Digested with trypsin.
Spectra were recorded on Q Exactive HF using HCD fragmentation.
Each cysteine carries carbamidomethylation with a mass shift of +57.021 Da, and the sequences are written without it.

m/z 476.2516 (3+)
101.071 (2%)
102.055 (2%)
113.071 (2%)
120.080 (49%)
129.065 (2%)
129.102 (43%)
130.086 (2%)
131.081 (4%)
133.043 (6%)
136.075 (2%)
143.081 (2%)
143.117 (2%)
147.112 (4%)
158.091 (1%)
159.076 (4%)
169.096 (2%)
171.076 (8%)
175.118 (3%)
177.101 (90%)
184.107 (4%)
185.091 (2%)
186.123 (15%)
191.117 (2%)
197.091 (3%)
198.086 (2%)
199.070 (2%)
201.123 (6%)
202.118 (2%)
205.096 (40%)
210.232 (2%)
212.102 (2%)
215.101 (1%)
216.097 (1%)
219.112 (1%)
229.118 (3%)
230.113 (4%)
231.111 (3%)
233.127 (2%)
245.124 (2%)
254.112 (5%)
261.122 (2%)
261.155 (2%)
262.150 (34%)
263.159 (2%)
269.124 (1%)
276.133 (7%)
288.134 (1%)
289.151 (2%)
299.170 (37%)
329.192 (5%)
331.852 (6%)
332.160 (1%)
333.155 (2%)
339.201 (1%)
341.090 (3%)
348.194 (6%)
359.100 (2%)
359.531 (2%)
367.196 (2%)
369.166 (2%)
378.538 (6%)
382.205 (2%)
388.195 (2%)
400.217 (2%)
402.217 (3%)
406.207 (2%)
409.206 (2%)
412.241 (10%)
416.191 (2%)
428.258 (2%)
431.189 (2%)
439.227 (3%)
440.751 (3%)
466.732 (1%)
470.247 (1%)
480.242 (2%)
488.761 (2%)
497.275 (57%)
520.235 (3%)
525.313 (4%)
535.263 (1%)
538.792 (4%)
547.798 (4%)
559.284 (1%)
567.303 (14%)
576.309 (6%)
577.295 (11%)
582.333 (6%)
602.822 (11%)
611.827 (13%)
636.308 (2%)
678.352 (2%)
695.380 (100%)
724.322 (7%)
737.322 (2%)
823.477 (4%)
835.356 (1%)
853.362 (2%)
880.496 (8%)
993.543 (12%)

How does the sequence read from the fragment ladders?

The precursor m/z of 476.2516 at charge 3+ translates to a neutral mass of 1425.733 Da.

y series, read from the C-terminus, beginning at water plus a proton (19.018):
y1 175.118: +156.100 = R
y3 329.192: +154.074 = possibly G + P
y4 428.258: +99.066 = V
y5 525.313: +97.055 = P
y6 582.333: +57.020 = G
y7 695.380: +113.047 = P(+15.99)
y8 823.477: +128.097 = K
y9 880.496: +57.019 = G
y10 993.543: +113.047 = P(+15.99)
Remaining mass between the last y ion and MH+: 433.20 = a gap that this step does not resolve

In the b series, reading runs from the N-terminus and begins at a proton (1.007):
b2 205.096: +204.089 = possibly F + G
b3 276.133: +71.037 = A
b4 333.155: +57.022 = G

Between the cleavages of b 333.155 and y 993.543, by the precursor mass: 101.05 = T

The steps fix (204.089 Da)AGTP[+15.9949]GKP[+15.9949]GPV(154.074 Da)R, where a mass stands for residues that they leave open.

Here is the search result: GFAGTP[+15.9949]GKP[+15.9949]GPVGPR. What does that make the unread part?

GF accounts for the 204.089 gap (calc. 204.090).
GP accounts for the 154.074 gap (calc. 154.074).
Peptide mass: 1425.736 Da (calculated).

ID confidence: probable
Peak labels: 101.071 internal-AG-CO; 120.080 immonium F; 129.065 internal-AG; 131.081 internal-GT-CO; 143.081 internal-P[+15.9949]G-CO; 158.091 y1-NH3; 159.076 internal-GT; 171.076 internal-P[+15.9949]G; 175.118 y1; 177.101 a2; 186.123 internal-GK; 191.117 internal-FA-CO; 197.091 internal-TP[+15.9949]-H2O; 205.096 b2; 212.102 internal-AGT-H2O; 215.101 internal-TP[+15.9949]; 219.112 internal-FA; 230.113 internal-AGT; 263.159 y5++; 276.133 b3; 299.170 internal-P[+15.9949]GK; 329.192 y3; 333.155 b4; 348.194 y7++; 367.196 internal-P[+15.9949]GPV; 400.217 internal-TP[+15.9949]GK; 412.241 y8++; 416.191 b5-H2O; 428.258 y4; 440.751 y9++; 470.247 prec-H2O+++; 488.761 y10-NH3++; 497.275 y10++; 525.313 y5; 538.792 y11-H2O++; 547.798 y11++; 567.303 y12-H2O++; 576.309 y12++; 582.333 y6; 602.822 y13-H2O++; 611.827 y13++; 678.352 y7-NH3; 695.380 y7; 823.477 y8; 880.496 y9; 993.543 y10